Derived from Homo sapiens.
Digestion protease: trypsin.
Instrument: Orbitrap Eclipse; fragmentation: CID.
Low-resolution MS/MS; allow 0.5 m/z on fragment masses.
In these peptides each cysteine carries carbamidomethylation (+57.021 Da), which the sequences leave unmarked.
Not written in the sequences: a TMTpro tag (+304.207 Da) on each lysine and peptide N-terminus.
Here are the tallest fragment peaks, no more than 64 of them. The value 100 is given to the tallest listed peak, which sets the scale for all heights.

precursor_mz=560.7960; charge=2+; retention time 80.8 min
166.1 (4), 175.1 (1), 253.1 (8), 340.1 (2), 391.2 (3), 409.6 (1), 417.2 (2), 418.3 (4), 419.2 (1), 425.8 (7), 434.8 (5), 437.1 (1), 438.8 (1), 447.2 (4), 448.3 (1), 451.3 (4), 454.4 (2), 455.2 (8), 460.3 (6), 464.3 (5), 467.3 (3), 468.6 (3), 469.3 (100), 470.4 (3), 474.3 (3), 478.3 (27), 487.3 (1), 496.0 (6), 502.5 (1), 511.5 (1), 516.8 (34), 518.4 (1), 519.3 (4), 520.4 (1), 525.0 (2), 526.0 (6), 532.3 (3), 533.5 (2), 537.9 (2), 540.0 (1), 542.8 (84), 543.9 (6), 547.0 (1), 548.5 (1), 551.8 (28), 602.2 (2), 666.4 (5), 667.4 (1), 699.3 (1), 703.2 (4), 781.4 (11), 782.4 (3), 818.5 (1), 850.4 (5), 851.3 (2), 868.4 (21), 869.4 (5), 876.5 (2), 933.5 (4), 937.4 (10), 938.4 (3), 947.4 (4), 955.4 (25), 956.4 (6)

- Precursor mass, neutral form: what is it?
  The neutral mass is 1119.577 Da, from (m/z − 1.00728) × 2.

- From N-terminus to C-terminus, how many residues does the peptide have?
  The peptide is 7 residues long.

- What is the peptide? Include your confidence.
  LTFDSSF
Confidence in the match: confident

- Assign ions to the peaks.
  166.1  y1
253.1  y2
340.1  y3
418.3  b1
419.2  b1 iso1
455.2  y4
519.3  b2
520.4  b2 iso1
551.8  parent-H2O(2+)
602.2  y5
666.4  b3
667.4  b3 iso1
703.2  y6
781.4  b4
782.4  b4 iso1
850.4  b5-H2O
851.3  b5-H2O iso1
868.4  b5
869.4  b5 iso1
937.4  b6-H2O
938.4  b6-H2O iso1
955.4  b6
956.4  b6 iso1

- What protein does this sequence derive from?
  Non-selective voltage-gated ion channel VDAC1 (VDAC1, P21796), residues 97 to 103.

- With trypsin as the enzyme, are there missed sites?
  There are none.